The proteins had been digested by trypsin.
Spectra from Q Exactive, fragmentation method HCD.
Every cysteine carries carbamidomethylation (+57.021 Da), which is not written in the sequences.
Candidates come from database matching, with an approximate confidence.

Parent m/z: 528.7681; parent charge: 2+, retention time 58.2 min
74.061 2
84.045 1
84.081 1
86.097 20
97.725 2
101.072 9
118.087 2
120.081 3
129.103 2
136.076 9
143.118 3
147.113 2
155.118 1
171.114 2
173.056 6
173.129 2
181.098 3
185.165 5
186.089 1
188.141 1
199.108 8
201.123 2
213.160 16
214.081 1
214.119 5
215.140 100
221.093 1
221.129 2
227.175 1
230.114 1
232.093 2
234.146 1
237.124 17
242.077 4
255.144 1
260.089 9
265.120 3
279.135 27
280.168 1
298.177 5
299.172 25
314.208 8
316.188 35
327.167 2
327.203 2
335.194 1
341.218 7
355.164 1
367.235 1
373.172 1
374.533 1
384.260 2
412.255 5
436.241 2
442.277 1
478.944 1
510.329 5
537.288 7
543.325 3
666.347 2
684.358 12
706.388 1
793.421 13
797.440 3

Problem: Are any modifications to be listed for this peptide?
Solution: Negative.

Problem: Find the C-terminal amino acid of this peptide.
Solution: Residue: lysine (K).

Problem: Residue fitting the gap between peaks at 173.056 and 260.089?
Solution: The match is serine (S): gap 87.033, residue mass 87.032.

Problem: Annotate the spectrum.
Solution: 147.113 y1 +K | 234.146 y2 +S | 335.194 y3 +T | 436.241 y4 +T | 537.288 y5 +T | 684.358 y6 +F | 797.440 y7 +L | 173.056 b2 +DG | 260.089 b3 +S | 373.172 b4 +L | 129.103 y1-18 | 666.347 y6-18 | 242.077 b3-18 | 355.164 b4-18 | 232.093 a3 | 74.061 T immonium | 84.081 K-17 immonium | 86.097 L/I immonium | 120.081 F immonium

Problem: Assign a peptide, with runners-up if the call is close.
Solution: DGSLFTTTSK (prob. 0.99)

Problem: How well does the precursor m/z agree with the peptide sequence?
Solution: +7.7 ppm, based on a calculated m/z of 528.7640.

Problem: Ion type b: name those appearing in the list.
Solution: b2, b3 and b4.

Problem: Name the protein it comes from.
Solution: Coronin (NEMVEDRAFT_v1g12130, A7SAI2), residues 183 to 192.